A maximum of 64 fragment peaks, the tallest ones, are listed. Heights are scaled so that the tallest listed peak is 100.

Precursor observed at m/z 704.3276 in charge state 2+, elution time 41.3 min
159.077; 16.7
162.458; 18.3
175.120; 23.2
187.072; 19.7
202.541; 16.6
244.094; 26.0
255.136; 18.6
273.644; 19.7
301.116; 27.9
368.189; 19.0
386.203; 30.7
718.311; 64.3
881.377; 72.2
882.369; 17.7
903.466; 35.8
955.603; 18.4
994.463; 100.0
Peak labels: 175.120 = y1 +R, 718.311 = y6, 881.377 = y7 +Y, 994.463 = y8 +L, 187.072 = b2 +GE, 244.094 = b3 +G, 301.116 = b4 +G, 159.077 = a2
Candidate: GEGGILYNENGER
Confidence in the match: 99%
Modified residues: none
Formula: C58H90N18O23
Calculated mass: 1406.6426 Da
Precursor error: -1.4 ppm
Matched intensity: 64%
Backbone bonds with an ion: 7 of 12
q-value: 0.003
Observed mass: 1406.641 Da
Order not shown by the fragments: G1-E2, N8-E12

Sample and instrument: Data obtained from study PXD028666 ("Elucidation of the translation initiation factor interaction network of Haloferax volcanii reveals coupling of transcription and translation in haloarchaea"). The material is from Haloferax volcanii. Recorded for this sample: material: cytoplasmic extract, nickel affinity eluate; extract: His6-tag co-affinity isolation, tryptic digest. Proteolysis was carried out with trypsin. Setup: LTQ Orbitrap Velos, HCD.